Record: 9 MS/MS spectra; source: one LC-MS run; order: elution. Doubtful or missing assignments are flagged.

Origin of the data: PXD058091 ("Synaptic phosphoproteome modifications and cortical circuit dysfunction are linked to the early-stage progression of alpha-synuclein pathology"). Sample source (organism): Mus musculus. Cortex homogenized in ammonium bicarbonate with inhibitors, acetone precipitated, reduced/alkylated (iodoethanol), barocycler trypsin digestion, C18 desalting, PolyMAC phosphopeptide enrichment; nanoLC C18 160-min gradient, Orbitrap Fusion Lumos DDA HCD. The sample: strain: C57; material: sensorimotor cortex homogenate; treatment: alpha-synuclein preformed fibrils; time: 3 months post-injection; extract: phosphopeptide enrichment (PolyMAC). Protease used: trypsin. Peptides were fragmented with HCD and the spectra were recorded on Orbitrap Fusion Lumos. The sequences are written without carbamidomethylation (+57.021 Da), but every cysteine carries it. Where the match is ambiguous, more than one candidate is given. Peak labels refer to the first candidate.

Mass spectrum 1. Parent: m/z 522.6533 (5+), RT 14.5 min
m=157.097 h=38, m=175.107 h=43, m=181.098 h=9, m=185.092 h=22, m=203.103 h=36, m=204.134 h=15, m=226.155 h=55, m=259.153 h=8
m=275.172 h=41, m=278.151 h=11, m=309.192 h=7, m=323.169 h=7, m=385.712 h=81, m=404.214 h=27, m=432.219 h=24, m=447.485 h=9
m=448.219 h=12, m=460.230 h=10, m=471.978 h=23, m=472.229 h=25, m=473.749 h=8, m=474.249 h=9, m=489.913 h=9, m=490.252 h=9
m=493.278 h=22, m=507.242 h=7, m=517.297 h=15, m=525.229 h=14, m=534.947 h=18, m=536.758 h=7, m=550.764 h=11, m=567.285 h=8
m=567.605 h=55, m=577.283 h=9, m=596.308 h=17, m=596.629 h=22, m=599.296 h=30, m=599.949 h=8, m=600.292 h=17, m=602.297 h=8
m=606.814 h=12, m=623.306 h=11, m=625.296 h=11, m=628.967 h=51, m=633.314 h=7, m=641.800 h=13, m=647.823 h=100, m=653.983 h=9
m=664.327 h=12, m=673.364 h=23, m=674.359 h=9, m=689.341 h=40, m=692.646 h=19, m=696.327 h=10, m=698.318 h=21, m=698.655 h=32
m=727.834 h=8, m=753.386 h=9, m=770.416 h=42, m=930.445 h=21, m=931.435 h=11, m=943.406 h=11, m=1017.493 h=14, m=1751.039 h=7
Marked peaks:
204.13,y2
275.17,y3
404.21,y4
517.30,y5
259.15,y5 2+
930.45,y9
606.81,y12 2+
664.33,y13 2+
577.28,b10 2+
641.80,b11 2+
698.32,b19 3+
323.17,b3-NH3
698.66,b19 3+ iso1
Peptide matches:
#1 NPKPDKKDDDEN[Deamidated]GPKPNSDLEAGK, probable

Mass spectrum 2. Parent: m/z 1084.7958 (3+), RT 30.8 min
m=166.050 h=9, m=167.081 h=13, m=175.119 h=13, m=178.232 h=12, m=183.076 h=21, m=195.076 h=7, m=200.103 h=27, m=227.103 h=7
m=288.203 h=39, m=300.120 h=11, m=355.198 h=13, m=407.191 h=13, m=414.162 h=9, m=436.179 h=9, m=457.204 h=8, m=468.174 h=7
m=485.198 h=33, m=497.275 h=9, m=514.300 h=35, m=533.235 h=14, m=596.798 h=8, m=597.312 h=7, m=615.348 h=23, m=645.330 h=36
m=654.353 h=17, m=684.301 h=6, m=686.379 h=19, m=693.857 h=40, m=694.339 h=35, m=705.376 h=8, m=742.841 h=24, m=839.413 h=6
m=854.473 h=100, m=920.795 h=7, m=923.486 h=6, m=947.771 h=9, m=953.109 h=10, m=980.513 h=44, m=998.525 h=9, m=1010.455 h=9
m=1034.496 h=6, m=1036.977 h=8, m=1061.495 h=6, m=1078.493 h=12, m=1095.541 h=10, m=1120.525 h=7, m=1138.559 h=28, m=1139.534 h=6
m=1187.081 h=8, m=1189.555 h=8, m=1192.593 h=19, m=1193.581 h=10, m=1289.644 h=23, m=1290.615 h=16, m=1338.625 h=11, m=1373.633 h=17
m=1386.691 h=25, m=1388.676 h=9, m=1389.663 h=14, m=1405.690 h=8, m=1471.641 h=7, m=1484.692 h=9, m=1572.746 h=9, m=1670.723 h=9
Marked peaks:
175.12,y1
288.20,y2
514.30,y4
615.35,y5
686.38,y6
854.47,y8
1078.49,y10
1484.69,y14
742.84,y14 2+
200.10,b2
684.30,b7
497.28,y4-NH3
923.49,y9-H3PO4
980.51,y10-H3PO4
1095.54,y11-H3PO4
1192.59,y12-H3PO4
596.80,y12-H3PO4 2+
1289.64,y13-H3PO4
645.33,y13-H3PO4 2+
1386.69,y14-H3PO4
693.86,y14-H3PO4 2+
183.08,b2-NH3
1670.72,b16-H3PO4
227.10,int PE
300.12,int PSD
355.20,int PEK
407.19,int PPPD
414.16,int PSDN
485.20,int PSDNA
654.35,int PEKGNK
Peptide matches:
#1 AQPSDNAPEKGNKS[Phospho]PS[Phospho]PPPDGS[Phospho]PAATPEIR, favoured

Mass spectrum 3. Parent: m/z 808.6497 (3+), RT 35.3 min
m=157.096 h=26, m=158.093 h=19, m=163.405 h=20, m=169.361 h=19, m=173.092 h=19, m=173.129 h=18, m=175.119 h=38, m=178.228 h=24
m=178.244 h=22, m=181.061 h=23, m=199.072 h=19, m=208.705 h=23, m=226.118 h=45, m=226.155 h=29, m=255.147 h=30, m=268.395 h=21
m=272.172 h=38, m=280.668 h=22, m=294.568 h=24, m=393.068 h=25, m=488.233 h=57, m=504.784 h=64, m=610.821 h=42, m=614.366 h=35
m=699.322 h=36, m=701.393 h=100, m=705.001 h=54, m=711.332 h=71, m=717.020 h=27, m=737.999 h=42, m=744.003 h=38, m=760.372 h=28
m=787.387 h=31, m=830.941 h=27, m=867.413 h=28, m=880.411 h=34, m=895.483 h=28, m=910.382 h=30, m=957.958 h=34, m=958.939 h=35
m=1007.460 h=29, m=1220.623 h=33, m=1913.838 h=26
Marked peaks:
175.12,y1
272.17,y2
614.37,y5
701.39,y6
895.48,y8
504.78,y9 2+
1220.62,y11
610.82,y11 2+
880.41,y15 2+
158.09,y1-NH3
255.15,y2-NH3
199.07,b2-NH3
Peptide matches:
#1 TNS[Phospho]S[Phospho]DSERS[Phospho]PDLGHSTQIPR, uncertain
#2 T[Phospho]NSS[Phospho]DSERS[Phospho]PDLGHSTQIPR, outside chance
#3 T[Phospho]NS[Phospho]SDSERS[Phospho]PDLGHSTQIPR, outside chance
#4 TNS[Phospho]S[Phospho]DS[Phospho]ERSPDLGHSTQIPR, outside chance
The site of the modification is ambiguous.

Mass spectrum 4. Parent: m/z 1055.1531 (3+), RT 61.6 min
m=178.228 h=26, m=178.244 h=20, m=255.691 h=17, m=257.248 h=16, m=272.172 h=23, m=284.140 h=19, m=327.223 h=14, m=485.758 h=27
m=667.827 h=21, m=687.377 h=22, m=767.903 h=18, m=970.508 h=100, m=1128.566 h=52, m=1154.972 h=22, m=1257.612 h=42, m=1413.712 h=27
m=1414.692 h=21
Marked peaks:
272.17,y2
687.38,y6
970.51,y8
485.76,y8 2+
1128.57,y10
1257.61,y11
1413.71,y13
667.83,b13-H3PO4 2+
284.14,int PW
Peptide matches:
#1 SKDPGS[Phospho]PQLNQEAMADGVEGTPWSAEKPR as its M+1 isotope, favoured
#2 S[Phospho]KDPGSPQLNQEAMADGVEGTPWSAEKPR as its M+1 isotope, outside chance
The site of the modification is ambiguous.

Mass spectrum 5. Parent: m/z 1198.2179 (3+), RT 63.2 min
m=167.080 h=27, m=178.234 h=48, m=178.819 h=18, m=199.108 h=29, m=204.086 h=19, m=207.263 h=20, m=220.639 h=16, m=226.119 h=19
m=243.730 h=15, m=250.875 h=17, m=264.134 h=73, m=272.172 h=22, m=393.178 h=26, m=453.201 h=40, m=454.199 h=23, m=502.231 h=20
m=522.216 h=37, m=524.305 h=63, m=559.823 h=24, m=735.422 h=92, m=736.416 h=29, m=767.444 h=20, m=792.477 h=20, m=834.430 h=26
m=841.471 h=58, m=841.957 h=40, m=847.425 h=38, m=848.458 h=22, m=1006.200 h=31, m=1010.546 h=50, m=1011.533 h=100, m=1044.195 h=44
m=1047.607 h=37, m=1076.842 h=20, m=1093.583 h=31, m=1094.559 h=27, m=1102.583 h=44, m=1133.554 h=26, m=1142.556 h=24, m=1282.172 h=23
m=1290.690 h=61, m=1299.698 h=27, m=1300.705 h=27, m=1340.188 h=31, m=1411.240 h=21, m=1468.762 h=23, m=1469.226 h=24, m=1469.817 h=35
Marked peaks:
272.17,y2
792.48,y7
1047.61,y10
524.31,y10 2+
559.82,y11 2+
1469.82,y14
735.42,y14 2+
199.11,b2
1010.55,y20-NH3 2+
1142.56,y22-NH3 2+
Peptide matches:
#1 TPS[Phospho]PPEEPS[Phospho]PLPS[Phospho]PTASPNHTLAPASPAPVRPR, outside chance
#2 TPS[Phospho]PPEEPS[Phospho]PLPSPTAS[Phospho]PNHTLAPASPAPVRPR, outside chance
#3 TPS[Phospho]PPEEPSPLPS[Phospho]PTAS[Phospho]PNHTLAPASPAPVRPR, outside chance
#4 TPSPPEEPS[Phospho]PLPS[Phospho]PTAS[Phospho]PNHTLAPASPAPVRPR, outside chance
The site of the modification is ambiguous.

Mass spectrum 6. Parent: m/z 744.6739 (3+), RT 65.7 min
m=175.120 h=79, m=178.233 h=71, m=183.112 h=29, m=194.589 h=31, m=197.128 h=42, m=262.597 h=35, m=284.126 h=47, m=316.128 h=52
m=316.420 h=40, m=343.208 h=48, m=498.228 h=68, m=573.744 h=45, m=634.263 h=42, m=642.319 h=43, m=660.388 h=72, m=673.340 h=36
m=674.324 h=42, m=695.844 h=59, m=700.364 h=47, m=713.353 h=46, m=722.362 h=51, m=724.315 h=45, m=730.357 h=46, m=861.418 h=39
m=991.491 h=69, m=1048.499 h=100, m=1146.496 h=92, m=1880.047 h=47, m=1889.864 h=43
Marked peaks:
175.12,y1
343.21,y3
1146.50,y10
573.74,y10 2+
724.32,y13 2+
316.13,b2
642.32,b6
713.35,b7
1048.50,y10-H3PO4
Peptide matches:
#1 WEIAAAAAETAPTSTYSS[Phospho]PAR as its M+1 isotope, uncertain
#2 WEIAAAAAETAPTSTYS[Phospho]SPAR as its M+1 isotope, outside chance
#3 WEIAAAAAETAPTST[Phospho]YSSPAR as its M+1 isotope, outside chance
The site of the modification is ambiguous.

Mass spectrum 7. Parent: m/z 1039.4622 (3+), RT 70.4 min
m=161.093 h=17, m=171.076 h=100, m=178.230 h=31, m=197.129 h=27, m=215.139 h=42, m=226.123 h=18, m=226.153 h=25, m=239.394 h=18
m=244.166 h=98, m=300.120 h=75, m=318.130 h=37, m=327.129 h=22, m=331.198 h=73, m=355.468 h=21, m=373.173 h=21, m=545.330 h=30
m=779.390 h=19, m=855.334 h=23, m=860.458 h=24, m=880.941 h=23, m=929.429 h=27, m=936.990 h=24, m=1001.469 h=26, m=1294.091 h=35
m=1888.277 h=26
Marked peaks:
244.17,y2
331.20,y3
545.33,y5
318.13,b3
226.15,y2-H2O
779.39,y15-H3PO4 2+
1294.09,y24-H3PO4 2+
171.08,b2-H2O
300.12,b3-H2O
161.09,a2
197.13,int TI-H2O
215.14,int TI
373.17,int LGSD
Peptide matches:
#1 STELGSDYYELSDSRGS[Phospho]AQESLDTISPK as its M+1 isotope, outside chance
#2 STELGSDYYELSDS[Phospho]RGSAQESLDTISPK as its M+1 isotope, outside chance
#3 STELGSDYYELSDSRGSAQES[Phospho]LDTISPK as its M+1 isotope, outside chance
#4 STELGSDYYELS[Phospho]DSRGSAQESLDTISPK as its M+1 isotope, outside chance
The site of the modification is ambiguous.

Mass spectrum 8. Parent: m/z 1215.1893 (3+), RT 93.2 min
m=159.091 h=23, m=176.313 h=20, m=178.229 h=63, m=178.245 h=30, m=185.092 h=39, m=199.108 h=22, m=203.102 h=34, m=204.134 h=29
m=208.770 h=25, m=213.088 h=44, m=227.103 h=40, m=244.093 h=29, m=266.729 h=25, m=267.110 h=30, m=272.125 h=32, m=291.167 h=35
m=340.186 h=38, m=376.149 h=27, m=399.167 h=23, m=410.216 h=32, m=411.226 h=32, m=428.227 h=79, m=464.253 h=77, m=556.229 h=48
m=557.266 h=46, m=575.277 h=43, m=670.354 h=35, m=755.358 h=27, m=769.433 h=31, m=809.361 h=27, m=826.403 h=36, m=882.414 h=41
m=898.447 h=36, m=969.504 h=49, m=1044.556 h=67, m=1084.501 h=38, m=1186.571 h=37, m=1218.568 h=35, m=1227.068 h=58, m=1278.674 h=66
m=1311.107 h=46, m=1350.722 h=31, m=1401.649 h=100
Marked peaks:
204.13,y2
291.17,y3
428.23,y4
557.27,y5
670.35,y6
769.43,y7
898.45,y8
969.50,y9
1401.65,y13
203.10,b2
410.22,y4-H2O
185.09,b2-H2O
272.13,b3-H2O
399.17,int PDW
159.09,Imm-W
Peptide matches:
#1 TTSTSNPS[Phospho]S[Phospho]PAPDWYKDFVTDTDAEVLEHSGK as its M+1 isotope, outside chance
#2 TTS[Phospho]TSNPSS[Phospho]PAPDWYKDFVTDTDAEVLEHSGK as its M+1 isotope, outside chance
#3 TTSTS[Phospho]NPSS[Phospho]PAPDWYKDFVTDTDAEVLEHSGK as its M+1 isotope, outside chance
#4 TTSTSNPSS[Phospho]PAPDWY[Phospho]KDFVTDTDAEVLEHSGK as its M+1 isotope, outside chance
The site of the modification is ambiguous.

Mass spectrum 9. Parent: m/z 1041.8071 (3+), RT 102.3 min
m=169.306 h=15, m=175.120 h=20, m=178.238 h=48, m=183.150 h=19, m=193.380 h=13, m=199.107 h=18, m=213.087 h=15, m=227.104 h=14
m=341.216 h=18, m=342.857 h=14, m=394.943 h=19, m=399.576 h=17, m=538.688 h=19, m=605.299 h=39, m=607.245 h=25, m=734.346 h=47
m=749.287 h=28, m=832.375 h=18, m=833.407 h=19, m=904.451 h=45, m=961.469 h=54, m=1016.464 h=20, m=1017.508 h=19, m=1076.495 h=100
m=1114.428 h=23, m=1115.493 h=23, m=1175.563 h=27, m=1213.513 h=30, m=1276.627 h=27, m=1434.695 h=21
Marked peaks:
175.12,y1
605.30,y7
734.35,y8
833.41,y9
904.45,y10
961.47,y11
1076.50,y12
1175.56,y13
1276.63,y14
1434.70,y16
1114.43,b10
1213.51,b11
749.29,b7-H3PO4
1016.46,b10-H3PO4
1115.49,b11-H3PO4
Peptide matches:
#1 S[Phospho]PS[Phospho]QSSLPAVVVETFSATVN[Deamidated]GAVEGSAGTGR, probable